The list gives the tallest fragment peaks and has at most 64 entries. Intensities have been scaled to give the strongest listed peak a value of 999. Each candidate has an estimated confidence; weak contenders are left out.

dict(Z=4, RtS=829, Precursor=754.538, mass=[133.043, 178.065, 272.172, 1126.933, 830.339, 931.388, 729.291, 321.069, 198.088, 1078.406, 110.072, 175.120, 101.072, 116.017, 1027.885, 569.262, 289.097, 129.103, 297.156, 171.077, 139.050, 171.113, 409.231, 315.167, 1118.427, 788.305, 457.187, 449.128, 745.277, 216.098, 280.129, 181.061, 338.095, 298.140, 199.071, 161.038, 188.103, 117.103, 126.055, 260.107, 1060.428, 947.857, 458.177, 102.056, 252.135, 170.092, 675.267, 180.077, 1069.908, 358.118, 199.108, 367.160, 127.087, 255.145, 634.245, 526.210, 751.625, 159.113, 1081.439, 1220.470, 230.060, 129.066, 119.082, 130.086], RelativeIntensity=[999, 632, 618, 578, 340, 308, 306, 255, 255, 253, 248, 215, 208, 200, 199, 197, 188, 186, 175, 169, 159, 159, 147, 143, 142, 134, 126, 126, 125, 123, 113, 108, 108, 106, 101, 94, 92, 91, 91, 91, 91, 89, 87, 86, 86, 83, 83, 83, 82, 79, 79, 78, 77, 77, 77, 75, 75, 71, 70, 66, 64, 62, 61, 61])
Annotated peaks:
175.120: y1
272.172: y2
409.231: y3
569.262: y4
729.291: y5
830.339: y6
931.388: y7
1060.428: y8
1220.470: y9
1027.885: y15^2
1078.406: y16^2
1126.933: y17^2
751.625: y17^3
216.098: b2
315.167: b3
255.145: y2-NH3
1118.427: y17-NH3^2
198.088: b2-H2O
199.071: b2-NH3
297.156: b3-H2O
298.140: b3-NH3
457.187: b4-H2O
745.277: b6-H2O
101.072: a1
188.103: a2
171.113: PT-CO internal
199.108: PT internal
260.107: VC[+57.0215] internal
289.097: C[+57.0215]Q internal
321.069: C[+57.0215]C[+57.0215] internal
449.128: C[+57.0215]C[+57.0215]Q internal
675.267: PTC[+57.0215]C[+57.0215]R internal
102.056: imm. E
110.072: imm. H
133.043: imm. C(cam)
Best candidate: QSVC[+57.0215]C[+57.0215]QPTC[+57.0215]C[+57.0215]RPTC[+57.0215]C[+57.0215]ETTC[+57.0215]C[+57.0215]HPR
Probability: 0.99
Calculated monoisotopic mass: 3014.1261 Da
Taxon: Homo sapiens
Neutral mass: 3014.123 Da

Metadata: Derived from Homo sapiens. Sample details: material: peripheral blood mononuclear cells; treatment: inflammatory stimulation; extract: nuclear proteins; method: Q Exactive LC-MS/MS. Spectra were acquired by HCD fragmentation.